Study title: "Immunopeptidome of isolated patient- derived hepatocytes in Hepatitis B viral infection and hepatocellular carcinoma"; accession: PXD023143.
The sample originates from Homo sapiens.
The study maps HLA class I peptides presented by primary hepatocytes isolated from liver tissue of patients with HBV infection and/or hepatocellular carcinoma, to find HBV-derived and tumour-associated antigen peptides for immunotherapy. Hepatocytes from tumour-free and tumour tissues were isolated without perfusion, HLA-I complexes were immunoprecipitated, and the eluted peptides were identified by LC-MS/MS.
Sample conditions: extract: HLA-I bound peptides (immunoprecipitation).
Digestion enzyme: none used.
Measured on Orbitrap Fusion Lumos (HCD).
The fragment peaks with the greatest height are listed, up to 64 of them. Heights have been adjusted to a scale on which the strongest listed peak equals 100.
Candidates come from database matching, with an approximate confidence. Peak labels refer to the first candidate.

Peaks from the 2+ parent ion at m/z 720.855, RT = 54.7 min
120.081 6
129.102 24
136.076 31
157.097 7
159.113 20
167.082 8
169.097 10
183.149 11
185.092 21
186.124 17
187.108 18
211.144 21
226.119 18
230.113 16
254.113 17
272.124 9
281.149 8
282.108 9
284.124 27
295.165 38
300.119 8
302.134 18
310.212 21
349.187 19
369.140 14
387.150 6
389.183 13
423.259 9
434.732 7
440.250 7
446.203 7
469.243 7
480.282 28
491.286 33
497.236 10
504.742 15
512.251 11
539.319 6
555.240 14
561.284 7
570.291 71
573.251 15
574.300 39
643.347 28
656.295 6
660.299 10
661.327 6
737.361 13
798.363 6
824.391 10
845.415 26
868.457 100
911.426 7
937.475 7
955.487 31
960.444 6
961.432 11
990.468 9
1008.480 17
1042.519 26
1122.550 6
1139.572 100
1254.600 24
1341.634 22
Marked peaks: 295.165 -> y2 +YL, 423.259 -> y3 +K, 480.282 -> y4 +G, 643.347 -> y5 +Y, 868.457 -> y7 +PQ, 434.732 -> y7 2+, 955.487 -> y8 +S, 1042.519 -> y9 +S, 1139.572 -> y10 +P, 570.291 -> y10 2+, 1254.600 -> y11 +D, 1341.634 -> y12 +S, 187.108 -> b2 +VS, 302.134 -> b3 +D, 573.251 -> b6 +PSS, 798.363 -> b8 +PQ, 961.432 -> b9 +Y, 937.475 -> y8-H2O, 469.243 -> y8-H2O 2+, 1122.550 -> y10-NH3, 561.284 -> y10-H2O 2+, 169.097 -> b2-H2O, 284.124 -> b3-H2O, 555.240 -> b6-H2O, 159.113 -> a2, 157.097 -> internal PS-CO, 167.082 -> internal PS-H2O, 185.092 -> internal PS, 186.124 -> internal GK, 226.119 -> internal PQ, 254.113 -> internal PSS-H2O, 272.124 -> internal PSS, 282.108 -> internal SDP-H2O, 300.119 -> internal SDP, 349.187 -> internal YGK, 387.150 -> internal SDPS, 389.183 -> internal PQY, 446.203 -> internal PQYG, 497.236 -> internal PSSPQ, 512.251 -> internal YGKY, 574.300 -> internal PQYGK, 660.299 -> internal PSSPQY, 737.361 -> internal PQYGKY, 136.076 -> imm(Y)
Plausible peptides:
#1 VSDPSSPQYGKYL: high, 99%
Elemental formula: C65H97N15O22; Share of listed intensity explained: 77%; Bonds covered: 10 of 12; Protein match: Tripeptidyl-peptidase 1 (TPP1, O14773); Position in protein: 68-80; Organism: Homo sapiens; Observed mass: 1439.695 Da